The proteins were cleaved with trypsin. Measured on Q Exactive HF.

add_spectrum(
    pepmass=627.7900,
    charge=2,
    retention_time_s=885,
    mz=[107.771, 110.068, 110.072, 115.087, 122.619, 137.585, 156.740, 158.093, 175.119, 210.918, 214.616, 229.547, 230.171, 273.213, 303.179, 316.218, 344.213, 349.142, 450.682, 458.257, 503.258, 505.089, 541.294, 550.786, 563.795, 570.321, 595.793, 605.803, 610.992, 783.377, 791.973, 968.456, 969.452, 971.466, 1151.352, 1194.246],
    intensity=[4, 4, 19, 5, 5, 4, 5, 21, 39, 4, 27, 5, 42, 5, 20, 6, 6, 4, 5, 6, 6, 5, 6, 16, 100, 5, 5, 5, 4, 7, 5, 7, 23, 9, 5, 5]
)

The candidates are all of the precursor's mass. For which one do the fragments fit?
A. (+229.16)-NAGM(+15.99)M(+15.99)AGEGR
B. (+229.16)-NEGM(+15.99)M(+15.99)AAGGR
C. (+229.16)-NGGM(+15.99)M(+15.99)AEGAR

C
Count of matched b and y ions: 2 for A, 2 for B and 5 for C.

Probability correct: 90%
Matched peaks:
y1-NH3	158.093
y1	175.119
cleaved tag	230.171
y3	303.179
a1	316.218
b1	344.213
b3	458.257
y5	503.258
b4-CH4SO	541.294
precursor-CH4SO^2	595.793